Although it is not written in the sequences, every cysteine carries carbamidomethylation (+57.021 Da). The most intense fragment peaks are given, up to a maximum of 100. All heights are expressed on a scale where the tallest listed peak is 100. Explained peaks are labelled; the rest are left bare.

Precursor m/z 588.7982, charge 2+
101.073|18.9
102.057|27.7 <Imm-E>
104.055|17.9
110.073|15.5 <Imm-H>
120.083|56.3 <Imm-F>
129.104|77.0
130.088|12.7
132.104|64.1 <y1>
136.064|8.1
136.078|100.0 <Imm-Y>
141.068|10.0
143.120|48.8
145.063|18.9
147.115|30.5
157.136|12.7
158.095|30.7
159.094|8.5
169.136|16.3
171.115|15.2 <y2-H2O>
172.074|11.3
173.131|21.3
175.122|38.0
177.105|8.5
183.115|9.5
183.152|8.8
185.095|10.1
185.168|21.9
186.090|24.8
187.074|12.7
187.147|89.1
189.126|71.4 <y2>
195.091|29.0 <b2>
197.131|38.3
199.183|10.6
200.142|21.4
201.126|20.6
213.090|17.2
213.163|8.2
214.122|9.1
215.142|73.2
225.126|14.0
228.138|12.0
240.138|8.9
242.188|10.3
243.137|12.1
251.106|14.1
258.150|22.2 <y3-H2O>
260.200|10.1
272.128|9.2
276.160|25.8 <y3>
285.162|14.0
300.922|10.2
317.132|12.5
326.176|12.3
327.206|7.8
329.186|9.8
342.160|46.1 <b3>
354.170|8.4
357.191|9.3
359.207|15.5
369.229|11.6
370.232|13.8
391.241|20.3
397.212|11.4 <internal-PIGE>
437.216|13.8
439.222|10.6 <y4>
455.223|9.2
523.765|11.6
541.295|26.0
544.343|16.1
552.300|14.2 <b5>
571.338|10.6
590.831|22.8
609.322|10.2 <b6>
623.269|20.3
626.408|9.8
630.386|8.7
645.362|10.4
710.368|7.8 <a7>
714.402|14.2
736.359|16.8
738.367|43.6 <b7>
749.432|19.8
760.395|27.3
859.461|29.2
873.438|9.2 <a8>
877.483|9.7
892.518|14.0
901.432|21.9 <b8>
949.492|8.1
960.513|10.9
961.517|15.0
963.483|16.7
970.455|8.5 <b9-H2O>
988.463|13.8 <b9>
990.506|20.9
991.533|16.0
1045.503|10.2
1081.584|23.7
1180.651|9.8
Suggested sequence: GHFPIGEYSGL, confident
Modified residues: none; Formula: C55H77N13O16; Matched intensity: 30%; Bond coverage: 8 of 10; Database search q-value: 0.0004; From protein: LysR family transcriptional regulator (BTBSAS_10005, A0A1D2KS96); Position in protein: 293-303; Protein's organism: Brochothrix thermosphacta; Precursor neutral mass: 1175.582 Da; Stretches of unproven order: G1-H2, P4-I5
Probable co-eluting peptide: NAMVDDLLER, 2+, precursor 588.30. Ions: 175.122 = y1, 186.090 = b2, 317.132 = b3, 645.362 = y5, 760.395 = y6, 859.461 = y7, 990.506 = y8

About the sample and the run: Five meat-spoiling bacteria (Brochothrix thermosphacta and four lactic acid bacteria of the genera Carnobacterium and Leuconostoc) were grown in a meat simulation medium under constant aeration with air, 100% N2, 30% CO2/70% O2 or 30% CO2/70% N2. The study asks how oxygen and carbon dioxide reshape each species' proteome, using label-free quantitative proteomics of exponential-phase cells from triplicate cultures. The sample: material: bacterial cells; medium: meat simulation medium; time: exponential growth phase. enzyme=trypsin. Tandem mass spectra were obtained on Q Exactive HF-X by means of HCD fragmentation.